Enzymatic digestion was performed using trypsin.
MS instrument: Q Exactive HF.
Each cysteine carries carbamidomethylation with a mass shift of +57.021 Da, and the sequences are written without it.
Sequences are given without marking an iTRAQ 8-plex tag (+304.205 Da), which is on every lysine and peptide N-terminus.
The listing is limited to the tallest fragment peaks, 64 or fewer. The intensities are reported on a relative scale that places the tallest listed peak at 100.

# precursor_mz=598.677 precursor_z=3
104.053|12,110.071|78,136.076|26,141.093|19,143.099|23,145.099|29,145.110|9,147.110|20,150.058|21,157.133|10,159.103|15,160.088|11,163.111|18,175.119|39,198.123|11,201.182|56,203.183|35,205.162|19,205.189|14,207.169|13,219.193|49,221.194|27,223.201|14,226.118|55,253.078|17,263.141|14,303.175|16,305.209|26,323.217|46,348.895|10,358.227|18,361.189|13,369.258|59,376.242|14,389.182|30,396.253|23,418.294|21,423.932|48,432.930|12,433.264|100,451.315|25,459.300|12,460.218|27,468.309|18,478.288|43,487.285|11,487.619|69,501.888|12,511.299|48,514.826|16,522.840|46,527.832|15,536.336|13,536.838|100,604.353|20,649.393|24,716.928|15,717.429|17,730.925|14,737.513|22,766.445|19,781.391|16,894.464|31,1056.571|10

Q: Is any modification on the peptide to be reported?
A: No, there is none to report.

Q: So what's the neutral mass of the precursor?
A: It comes to 1793.009 Da, via (m/z − 1.00728) × 3.

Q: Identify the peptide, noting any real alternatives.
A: KPTHPQYAIM
Probability: 99%

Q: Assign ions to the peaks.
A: 104.053: immonium M; 110.071: immonium H; 136.076: immonium Y; 150.058: y1; 263.141: y2; 305.209: whole tag; 369.258: b1^2+; 389.182: int(PQY); 459.300: b3-H2O^2+; 460.218: int(PQYA); 468.309: b3^2+; 527.832: b4-H2O^2+; 536.838: b4^2+; 649.393: b6^2+; 730.925: b7^2+; 737.513: b1; 766.445: b8^2+

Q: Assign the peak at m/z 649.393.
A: m/z 649.393 is labelled b6^2+, which refers to the first 6 residues (KPTHPQ), charge 2+.